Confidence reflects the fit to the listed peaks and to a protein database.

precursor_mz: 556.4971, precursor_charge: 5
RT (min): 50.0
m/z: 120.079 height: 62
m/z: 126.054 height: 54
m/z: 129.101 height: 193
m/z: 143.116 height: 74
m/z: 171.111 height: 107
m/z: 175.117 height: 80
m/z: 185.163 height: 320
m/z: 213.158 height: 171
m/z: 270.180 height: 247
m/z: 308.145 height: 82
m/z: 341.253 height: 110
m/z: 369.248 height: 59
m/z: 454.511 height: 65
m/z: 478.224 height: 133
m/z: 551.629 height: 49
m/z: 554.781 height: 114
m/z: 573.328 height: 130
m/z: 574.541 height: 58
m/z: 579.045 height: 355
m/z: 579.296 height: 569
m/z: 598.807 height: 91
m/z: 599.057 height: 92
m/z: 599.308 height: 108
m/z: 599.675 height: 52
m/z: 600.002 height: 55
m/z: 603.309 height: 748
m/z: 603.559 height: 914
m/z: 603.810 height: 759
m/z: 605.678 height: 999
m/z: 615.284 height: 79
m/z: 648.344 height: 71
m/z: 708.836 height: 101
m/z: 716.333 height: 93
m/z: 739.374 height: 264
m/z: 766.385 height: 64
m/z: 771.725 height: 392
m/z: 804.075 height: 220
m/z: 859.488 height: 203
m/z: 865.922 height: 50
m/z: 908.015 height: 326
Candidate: VLGVPPPQIFWKKENESLTHSTDR (confidence 0.90)
Modified residues: none
Molecular formula: C126H196N34O37
Monoisotopic mass: 2777.4501 Da
Precursor mass error: -0.3 ppm
Backbone bonds with an ion: 11 of 23
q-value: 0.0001
Species: Homo sapiens
Neutral mass: 2777.449 Da
Annotated peaks: 175.117 is y1 +R; 478.224 is y4 +STD; 615.284 is y5 +H; 308.145 is y5++; 716.333 is y6 +T; 708.836 is y12++; 865.922 is y14++ +WK; 739.374 is y18+++; 771.725 is y19+++ +P; 804.075 is y20+++ +P; 213.158 is b2 +VL; 270.180 is b3 +G; 369.248 is b4 +V; 185.163 is a2; 341.253 is a4; 120.079 is Imm-F

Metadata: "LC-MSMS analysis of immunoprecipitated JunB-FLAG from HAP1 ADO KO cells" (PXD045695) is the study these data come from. The sample was sourced from Homo sapiens. Digestion: trypsin. The fragmentation method was HCD, and the measurements were made on Orbitrap Eclipse.